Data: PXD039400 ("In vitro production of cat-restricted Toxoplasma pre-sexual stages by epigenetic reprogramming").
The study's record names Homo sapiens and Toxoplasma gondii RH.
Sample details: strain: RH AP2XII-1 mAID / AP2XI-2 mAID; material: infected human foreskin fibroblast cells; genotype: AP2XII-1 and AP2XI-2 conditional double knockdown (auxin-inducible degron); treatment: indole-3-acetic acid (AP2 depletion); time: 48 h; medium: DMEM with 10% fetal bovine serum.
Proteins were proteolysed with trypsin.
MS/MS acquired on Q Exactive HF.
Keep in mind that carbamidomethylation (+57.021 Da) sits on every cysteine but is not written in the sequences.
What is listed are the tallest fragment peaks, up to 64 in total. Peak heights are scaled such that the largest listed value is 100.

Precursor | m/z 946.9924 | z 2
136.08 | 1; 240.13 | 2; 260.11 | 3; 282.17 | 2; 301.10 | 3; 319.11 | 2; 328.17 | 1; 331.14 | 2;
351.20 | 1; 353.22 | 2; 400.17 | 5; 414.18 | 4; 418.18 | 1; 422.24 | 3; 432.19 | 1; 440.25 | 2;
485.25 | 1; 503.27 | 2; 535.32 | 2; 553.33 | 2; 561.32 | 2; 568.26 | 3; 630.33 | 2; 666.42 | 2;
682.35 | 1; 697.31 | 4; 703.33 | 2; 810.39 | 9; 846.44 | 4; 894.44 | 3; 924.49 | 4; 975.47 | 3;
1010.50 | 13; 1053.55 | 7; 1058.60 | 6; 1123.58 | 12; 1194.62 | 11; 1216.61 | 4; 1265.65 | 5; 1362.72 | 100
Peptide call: VCASLPAALSLLEEEYK
Chance of being right: 0.99
Calculated mass: 1891.9601 Da; Mass error: +5.3 ppm; Intensity explained: 77%; Bonds covered: 11 of 16; Order not shown by the fragments: V1-C2, S10-L11, E14-K17
Fragment annotation: y4 568.26; y5 697.31; y6 810.39; y8 1010.50; y9 1123.58; y10 1194.62; y11 1265.65; y12 1362.72; b2 260.11; b3 331.14; b4 418.18; b4-H2O 400.17; int PAA 240.13; int CAS-H2O 301.10; int CAS 319.11; int LPAA 353.22; int CASL 432.19; int PAALS 440.25; int PAALSL 553.33; immonium Y 136.08